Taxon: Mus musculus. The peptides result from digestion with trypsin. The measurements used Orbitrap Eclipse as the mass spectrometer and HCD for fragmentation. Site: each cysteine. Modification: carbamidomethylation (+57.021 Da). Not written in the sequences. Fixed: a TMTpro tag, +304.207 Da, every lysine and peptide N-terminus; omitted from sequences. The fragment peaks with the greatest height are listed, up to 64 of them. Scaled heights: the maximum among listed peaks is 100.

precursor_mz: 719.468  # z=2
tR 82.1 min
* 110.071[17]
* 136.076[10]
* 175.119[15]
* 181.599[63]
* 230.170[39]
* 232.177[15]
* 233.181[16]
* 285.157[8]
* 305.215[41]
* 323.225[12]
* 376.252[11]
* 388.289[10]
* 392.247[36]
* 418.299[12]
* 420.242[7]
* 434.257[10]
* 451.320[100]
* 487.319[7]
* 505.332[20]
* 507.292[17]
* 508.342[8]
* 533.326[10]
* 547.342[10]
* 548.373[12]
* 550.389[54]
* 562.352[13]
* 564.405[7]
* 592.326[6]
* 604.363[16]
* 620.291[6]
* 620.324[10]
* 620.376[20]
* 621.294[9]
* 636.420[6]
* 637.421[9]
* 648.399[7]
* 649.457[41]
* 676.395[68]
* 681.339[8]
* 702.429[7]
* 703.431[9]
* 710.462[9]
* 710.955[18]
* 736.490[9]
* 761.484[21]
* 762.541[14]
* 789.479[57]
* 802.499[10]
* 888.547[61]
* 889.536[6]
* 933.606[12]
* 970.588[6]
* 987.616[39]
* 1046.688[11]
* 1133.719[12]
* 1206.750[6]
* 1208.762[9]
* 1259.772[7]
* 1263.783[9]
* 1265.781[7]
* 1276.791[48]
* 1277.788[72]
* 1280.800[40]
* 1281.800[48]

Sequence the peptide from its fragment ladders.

The precursor's neutral mass is 1436.921 Da, given m/z 719.468 and charge 2+.

y series (read from the C-terminus; start 19.018, water plus a proton):
y1 451.320: +432.302 = K(+304.21)
y2 550.389: +99.069 = V
y3 649.457: +99.068 = V
y4 762.541: +113.084 = L/I
y6 933.606: +171.065 = a gap, perhaps G + N
y7 1046.688: +113.082 = L/I
Subtracting the last y ion from MH+: 391.24 = S with the terminal +304.21

From the N-terminus, the b series, with one proton (1.007) as its origin:
b1 392.247: +391.240 = S with the terminal +304.21
b2 505.332: +113.085 = L/I
b3 562.352: +57.020 = G
b4 676.395: +114.043 = N
b5 789.479: +113.084 = L/I
b6 888.547: +99.068 = V
b7 987.616: +99.069 = V
Interval from the last b ion to the full peptide (MH+ less H2O): 432.30 = K(+304.21)

The matching peptide is SLGNIVVK; 1436.921 Da is its calculated mass. These steps cannot tell L from I.

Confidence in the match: 99%
Interpreted peaks: 451.320 -> y1, 676.395 -> b4, 888.547 -> b6, 789.479 -> b5, 550.389 -> y2, 305.215 -> tag ion, 649.457 -> y3, 987.616 -> b7, 392.247 -> b1, 761.484 -> a5, 505.332 -> b2, 710.955 -> precursor-NH3^2, 762.541 -> y4, 562.352 -> b3, 933.606 -> y6, 1046.688 -> y7, 710.462 -> precursor-H2O^2, 285.157 -> internal LGN, 648.399 -> a4, 487.319 -> b2-H2O, 970.588 -> b7-NH3, 889.536 -> b6+i